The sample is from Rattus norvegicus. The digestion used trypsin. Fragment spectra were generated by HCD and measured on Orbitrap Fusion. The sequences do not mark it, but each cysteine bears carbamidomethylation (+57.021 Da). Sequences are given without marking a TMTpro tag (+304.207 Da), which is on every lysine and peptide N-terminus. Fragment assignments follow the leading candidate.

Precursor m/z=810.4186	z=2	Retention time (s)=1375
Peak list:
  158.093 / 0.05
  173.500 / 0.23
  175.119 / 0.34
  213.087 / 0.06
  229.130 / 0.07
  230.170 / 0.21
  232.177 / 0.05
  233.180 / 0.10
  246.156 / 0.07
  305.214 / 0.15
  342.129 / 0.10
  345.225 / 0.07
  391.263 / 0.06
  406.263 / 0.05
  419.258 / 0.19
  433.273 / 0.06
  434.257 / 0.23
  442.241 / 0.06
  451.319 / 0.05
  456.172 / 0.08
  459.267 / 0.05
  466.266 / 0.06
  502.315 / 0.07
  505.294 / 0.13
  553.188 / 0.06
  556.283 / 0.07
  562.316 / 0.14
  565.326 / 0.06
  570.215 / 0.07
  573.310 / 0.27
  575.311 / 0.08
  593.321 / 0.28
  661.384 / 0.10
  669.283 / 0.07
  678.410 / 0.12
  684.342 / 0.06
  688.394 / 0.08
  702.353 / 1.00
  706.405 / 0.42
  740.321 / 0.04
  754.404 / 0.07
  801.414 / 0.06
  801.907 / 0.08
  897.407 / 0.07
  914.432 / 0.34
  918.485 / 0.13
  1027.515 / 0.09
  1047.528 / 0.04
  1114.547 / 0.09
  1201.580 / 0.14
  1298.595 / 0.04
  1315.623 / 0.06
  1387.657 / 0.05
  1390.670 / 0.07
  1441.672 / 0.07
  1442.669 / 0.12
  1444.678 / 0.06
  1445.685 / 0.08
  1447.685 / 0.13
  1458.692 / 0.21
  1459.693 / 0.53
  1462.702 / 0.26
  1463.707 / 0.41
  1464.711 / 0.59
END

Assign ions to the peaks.
175.119: y(1), 246.156: y(2), 345.225: y(3), 459.267: y(4), 573.310: y(5), 702.353: y(6), 914.432: y(8), 1027.515: y(9), 1114.547: y(10), 1201.580: y(11), 419.258: b(1), 593.321: b(3), 706.405: b(4), 918.485: b(6), 1047.528: b(7), 158.093: y(1)-NH3, 229.130: y(2)-NH3, 442.241: y(4)-NH3, 556.283: y(5)-NH3, 684.342: y(6)-H2O, 897.407: y(8)-NH3, 575.311: b(3)-H2O, 688.394: b(4)-H2O, 391.263: a(1), 565.326: a(3), 678.410: a(4), 801.414: parent-H2O 2+, 801.907: parent-NH3 2+, 213.087: int(PD), 342.129: int(PDE), 456.172: int(PDEN), 570.215: int(PDENN), 669.283: int(PDENNV), 305.214: intact tag

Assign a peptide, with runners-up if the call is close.
1. NSSLPDENNVAR (prob. 99%)